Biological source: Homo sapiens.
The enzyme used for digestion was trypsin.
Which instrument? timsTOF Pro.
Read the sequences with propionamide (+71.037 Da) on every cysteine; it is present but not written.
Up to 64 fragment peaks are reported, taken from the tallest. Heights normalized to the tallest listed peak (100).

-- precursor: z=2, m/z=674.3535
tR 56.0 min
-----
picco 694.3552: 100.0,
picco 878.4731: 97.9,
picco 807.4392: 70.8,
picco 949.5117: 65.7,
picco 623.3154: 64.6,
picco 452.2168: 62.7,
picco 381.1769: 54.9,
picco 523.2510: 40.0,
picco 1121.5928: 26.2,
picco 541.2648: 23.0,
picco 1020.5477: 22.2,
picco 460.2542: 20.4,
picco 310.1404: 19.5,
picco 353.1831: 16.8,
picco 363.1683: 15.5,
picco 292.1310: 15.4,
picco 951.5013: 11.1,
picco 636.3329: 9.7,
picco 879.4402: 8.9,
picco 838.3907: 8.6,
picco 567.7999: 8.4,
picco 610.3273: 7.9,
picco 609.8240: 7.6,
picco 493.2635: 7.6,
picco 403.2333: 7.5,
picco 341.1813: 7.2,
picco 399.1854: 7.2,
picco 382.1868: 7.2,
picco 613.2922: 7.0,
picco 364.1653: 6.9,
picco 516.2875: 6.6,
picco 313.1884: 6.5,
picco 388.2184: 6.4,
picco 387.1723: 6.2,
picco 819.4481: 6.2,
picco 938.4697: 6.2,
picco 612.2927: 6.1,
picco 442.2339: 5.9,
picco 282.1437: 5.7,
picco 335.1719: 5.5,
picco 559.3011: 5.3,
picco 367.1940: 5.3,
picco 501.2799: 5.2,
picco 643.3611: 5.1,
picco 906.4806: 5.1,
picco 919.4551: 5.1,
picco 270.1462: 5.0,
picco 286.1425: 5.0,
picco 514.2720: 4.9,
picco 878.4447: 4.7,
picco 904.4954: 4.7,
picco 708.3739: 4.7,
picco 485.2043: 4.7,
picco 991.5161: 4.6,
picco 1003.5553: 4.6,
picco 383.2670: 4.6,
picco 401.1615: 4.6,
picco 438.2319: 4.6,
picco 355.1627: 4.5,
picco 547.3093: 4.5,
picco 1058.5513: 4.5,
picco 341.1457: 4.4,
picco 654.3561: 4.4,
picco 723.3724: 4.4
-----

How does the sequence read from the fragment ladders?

Precursor record: m/z 674.3535 | charge 2+ | neutral mass 1346.692 Da.

y series read C-terminus first; origin at water plus a proton (19.018):
y? 403.2333: +384.2155 = a stretch of undetermined residues
y? 460.2542: +57.0209 = G
y? 623.3154: +163.0612 = Y
y? 694.3552: +71.0398 = A
y? 807.4392: +113.0840 = L/I
y? 878.4731: +71.0339 = A
y? 949.5117: +71.0386 = A
y? 1020.5477: +71.0360 = A
y? 1121.5928: +101.0451 = T
From: last y ion; to: whole peptide (MH+); difference: 226.11 = a gap (could be E + P, in either order)

b series, N-terminal end first, starting from the mass of a proton (1.007):
b? 399.1854: +398.1781 = a stretch of undetermined residues
b? 541.2648: +142.0794 = perhaps A + A
b? 654.3561: +113.0913 = L/I
b? 1058.5513: +404.1952 = a stretch of undetermined residues
Subtract the last b ion from the whole peptide (MH+, less water): 271.14 = a gap (could be D + R, in either order)

Across the two ladders, b 1058.5513 to the complement of y 403.2333: 113.08 = L/I

Combined: <226.11>TAAALAYGL<271.14>. These steps give only the mass of each gap. L is written for L/I.

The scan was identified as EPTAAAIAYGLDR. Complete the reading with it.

226.11: EP, 226.095 by calculation
271.14: DR, 271.128 by calculation
Peptide mass: 1346.683 Da (calculated).

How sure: confident, 99%
Matched peaks:
m/z 403.2333: y3 +LDR
m/z 460.2542: y4 +G
m/z 623.3154: y5 +Y
m/z 694.3552: y6 +A
m/z 807.4392: y7 +I
m/z 878.4731: y8 +A
m/z 949.5117: y9 +A
m/z 1020.5477: y10 +A
m/z 1121.5928: y11 +T
m/z 609.8240: y12 2+ +P
m/z 399.1854: b4
m/z 541.2648: b6 +AA
m/z 654.3561: b7 +I
m/z 1058.5513: b11
m/z 442.2339: y4-H2O
m/z 310.1404: b3-H2O
m/z 381.1769: b4-H2O
m/z 452.2168: b5-H2O
m/z 523.2510: b6-H2O
m/z 636.3329: b7-H2O
m/z 270.1462: internal-PTA
m/z 286.1425: internal-GLD
m/z 292.1310: internal-AYG
m/z 341.1813: internal-PTAA
m/z 610.3273: y12 2+ M+1